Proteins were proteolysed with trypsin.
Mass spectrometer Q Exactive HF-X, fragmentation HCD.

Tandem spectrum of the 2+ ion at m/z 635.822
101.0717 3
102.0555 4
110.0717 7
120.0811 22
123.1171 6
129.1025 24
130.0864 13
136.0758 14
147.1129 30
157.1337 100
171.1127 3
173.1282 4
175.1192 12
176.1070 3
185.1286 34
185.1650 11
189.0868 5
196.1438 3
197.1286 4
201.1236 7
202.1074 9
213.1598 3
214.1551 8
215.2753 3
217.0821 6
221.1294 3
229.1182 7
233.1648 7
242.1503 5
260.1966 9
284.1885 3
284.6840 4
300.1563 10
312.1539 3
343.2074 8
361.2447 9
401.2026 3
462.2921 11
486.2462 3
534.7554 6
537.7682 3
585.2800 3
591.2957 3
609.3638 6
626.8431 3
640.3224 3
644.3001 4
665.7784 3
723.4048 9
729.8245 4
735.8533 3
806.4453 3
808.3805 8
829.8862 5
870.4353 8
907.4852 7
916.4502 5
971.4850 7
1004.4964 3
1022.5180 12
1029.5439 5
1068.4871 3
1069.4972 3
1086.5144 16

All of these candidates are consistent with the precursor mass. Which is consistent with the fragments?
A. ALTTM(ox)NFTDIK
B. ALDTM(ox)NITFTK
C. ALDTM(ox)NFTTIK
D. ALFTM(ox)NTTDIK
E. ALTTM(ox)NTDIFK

Pick C, ALDTM(ox)NFTTIK. The matched b and y ions number 4 for A, 10 for B, 13 for C, 4 for D and 3 for E.

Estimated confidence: 99%
Fragment ions:
120.0811 Imm-F
129.1025 y1-H2O
130.0864 y1-NH3
147.1129 y1
157.1337 a2
185.1286 b2
189.0868 internal DT-CO
201.1236 internal LD-CO
217.0821 internal DT
229.1182 internal LD
260.1966 y2
300.1563 b3
361.2447 y3
401.2026 b4
462.2921 y4
486.2462 y8^2+
534.7554 y9-H2O^2+
591.2957 y10-H2O^2+
609.3638 y5
723.4048 y6
806.4453 y7-CH4SO
870.4353 y7
907.4852 y8-CH4SO
971.4850 y8
1022.5180 y9-CH4SO
1069.4972 y9-NH3
1086.5144 y9